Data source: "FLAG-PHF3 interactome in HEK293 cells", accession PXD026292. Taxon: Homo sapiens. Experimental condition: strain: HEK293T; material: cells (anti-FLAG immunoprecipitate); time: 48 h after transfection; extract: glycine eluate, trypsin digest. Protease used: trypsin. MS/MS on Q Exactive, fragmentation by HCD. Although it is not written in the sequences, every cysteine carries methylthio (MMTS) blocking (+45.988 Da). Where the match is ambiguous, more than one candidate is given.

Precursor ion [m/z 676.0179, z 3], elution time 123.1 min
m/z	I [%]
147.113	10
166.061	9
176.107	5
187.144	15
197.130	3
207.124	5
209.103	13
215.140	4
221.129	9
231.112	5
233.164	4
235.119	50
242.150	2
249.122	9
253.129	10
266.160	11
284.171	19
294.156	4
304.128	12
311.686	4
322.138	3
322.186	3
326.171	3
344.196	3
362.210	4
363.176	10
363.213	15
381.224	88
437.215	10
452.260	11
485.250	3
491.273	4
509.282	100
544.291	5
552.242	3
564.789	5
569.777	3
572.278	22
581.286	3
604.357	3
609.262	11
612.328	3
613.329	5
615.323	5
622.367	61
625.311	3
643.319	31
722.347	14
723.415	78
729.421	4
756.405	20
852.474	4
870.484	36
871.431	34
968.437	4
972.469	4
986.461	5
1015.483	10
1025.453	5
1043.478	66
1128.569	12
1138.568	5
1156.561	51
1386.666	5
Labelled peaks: 147.113 -> y1 +K, 284.171 -> y2 +H, 381.224 -> y3 +P, 452.260 -> y4 +A, 509.282 -> y5 +G, 622.367 -> y6 +L, 311.686 -> y6++, 723.415 -> y7 +T, 362.210 -> y7++, 870.484 -> y8 +F, 322.138 -> b3 +GTY, 572.278 -> b5 +IH, 643.319 -> b6 +A, 756.405 -> b7 +L, 871.431 -> b8 +D, 986.461 -> b9 +N[Deamidated], 1043.478 -> b10 +G, 1156.561 -> b11 +L, 266.160 -> y2-H2O, 363.213 -> y3-H2O, 852.474 -> y8-H2O, 304.128 -> b3-H2O, 625.311 -> b6-H2O, 968.437 -> b9-H2O, 569.777 -> b11-H2O++, 1386.666 -> b13-H2O, 544.291 -> a5, 615.323 -> a6, 1015.483 -> a10, 1128.569 -> a11, 187.144 -> int. TL-CO, 197.130 -> int. TL-H2O, 207.124 -> int. PH-CO, 209.103 -> int. HA, 215.140 -> int. TL, 221.129 -> int. FT-CO, 231.112 -> int. FT-H2O, 235.119 -> int. PH, 242.150 -> int. LGA, 249.122 -> int. FT, 322.186 -> int. IHA, 363.176 -> int. GAPH, 437.215 -> int. HALD, 485.250 -> int. YIHA
Candidates:
- GTYIHALDN[Deamidated]GLFTLGAPHK (0.99)
Molecular formula: C93H140N24O27; Theoretical neutral mass: 2025.0320 Da; Source protein: Protein FRG1 (FRG1, Q14331); Residues: 67-85; Residues the ladder does not order: G1-Y3, I4-H5